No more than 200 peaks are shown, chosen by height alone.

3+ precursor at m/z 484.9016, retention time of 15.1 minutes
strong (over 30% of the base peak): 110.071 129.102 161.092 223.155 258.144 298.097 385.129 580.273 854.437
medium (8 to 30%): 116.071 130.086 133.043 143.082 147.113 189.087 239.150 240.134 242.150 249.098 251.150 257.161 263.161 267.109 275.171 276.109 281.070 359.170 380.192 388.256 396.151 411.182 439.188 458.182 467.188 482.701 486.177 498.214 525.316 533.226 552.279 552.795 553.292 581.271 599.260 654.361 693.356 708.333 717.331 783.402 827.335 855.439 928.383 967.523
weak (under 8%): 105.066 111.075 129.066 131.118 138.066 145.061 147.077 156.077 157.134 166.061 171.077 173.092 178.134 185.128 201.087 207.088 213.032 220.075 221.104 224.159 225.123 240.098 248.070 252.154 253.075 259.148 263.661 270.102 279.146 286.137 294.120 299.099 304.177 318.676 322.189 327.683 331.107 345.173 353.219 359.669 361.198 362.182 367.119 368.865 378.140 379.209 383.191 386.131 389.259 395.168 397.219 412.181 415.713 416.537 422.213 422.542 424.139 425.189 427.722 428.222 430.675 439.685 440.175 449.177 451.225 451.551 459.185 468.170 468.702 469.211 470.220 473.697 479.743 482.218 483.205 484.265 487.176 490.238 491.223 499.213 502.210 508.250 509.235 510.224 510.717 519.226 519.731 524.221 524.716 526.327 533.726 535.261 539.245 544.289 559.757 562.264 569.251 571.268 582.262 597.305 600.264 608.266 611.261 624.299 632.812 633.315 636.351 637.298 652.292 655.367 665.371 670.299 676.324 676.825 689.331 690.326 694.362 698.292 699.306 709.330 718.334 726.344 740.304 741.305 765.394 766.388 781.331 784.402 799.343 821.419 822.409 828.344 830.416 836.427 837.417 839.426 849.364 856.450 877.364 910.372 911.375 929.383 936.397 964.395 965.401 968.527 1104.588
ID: TSC(+57.02)HIAEEHIQK
ID confidence: 99%
Mods: carbamidomethylation on C3
Molecular formula: C60H97N19O21S
Precursor mass error: +0.2 ppm
Share of listed intensity explained: 52%
Precursor neutral mass: 1451.683 Da
Fragment assignments: 110.071 = immonium H; 111.075 = immonium H 13C; 129.102 = y1-H2O; 130.086 = y1-NH3; 133.043 = immonium C(cam); 147.113 = y1; 161.092 = a2; 171.077 = b2-H2O; 189.087 = b2; 257.161 = y2-H2O; 258.144 = y2-NH3; 259.148 = y2-NH3 13C; 263.161 = y4(2+); 263.661 = y4(2+) 13C; 275.171 = y2; 318.676 = y5-H2O(2+); 322.189 = int. HIA; 327.683 = y5(2+); 331.107 = b3-H2O; 362.182 = int. EHI-H2O; 367.119 = int. SC(+57.02)H-H2O; 368.865 = y9(3+); 378.140 = int. EEH-H2O; 379.209 = int. HIQ; 380.192 = int. EHI; 385.129 = int. SC(+57.02)H; 386.131 = int. SC(+57.02)H 13C; 388.256 = y3; 389.259 = y3 13C; 396.151 = int. EEH; 411.182 = int. C(+57.02)HI; 412.181 = int. C(+57.02)HI 13C; 427.722 = y7(2+); 428.222 = y7(2+) 13C; 467.188 = int. AEEH; 468.170 = b4-H2O; 482.218 = int. C(+57.02)HIA; 498.214 = int. SC(+57.02)HI; 499.213 = int. SC(+57.02)HI 13C; 508.250 = int. EHIQ; 509.235 = int. EEHI; 524.221 = b9-H2O(2+); 525.316 = y4; 533.226 = b9(2+); 533.726 = b9(2+) 13C; 552.795 = y9(2+); 553.292 = y9(2+) 13C; 571.268 = a5; 599.260 = b5; 600.264 = b5 13C; 624.299 = y10-NH3(2+); 632.812 = y10(2+); 633.315 = y10(2+) 13C; 636.351 = y5-H2O; 652.292 = b6-H2O; 654.361 = y5; 655.367 = y5 13C; 670.299 = b6; 676.324 = y11(2+); 676.825 = y11(2+) 13C; 765.394 = y6-H2O; 781.331 = b7-H2O; 783.402 = y6; 784.402 = y6 13C; 799.343 = b7; 836.427 = y7-H2O; 837.417 = y7-NH3; 854.437 = y7; 855.439 = y7 13C; 910.372 = b8-H2O; 911.375 = b8-H2O 13C; 928.383 = b8; 929.383 = b8 13C; 967.523 = y8; 968.527 = y8 13C; 1104.588 = y9

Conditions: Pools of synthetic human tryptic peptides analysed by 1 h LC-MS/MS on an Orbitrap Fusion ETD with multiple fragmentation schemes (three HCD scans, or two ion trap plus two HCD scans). The sample: run type: standard. Fragmentation technique: HCD. The peptides are synthetic standards.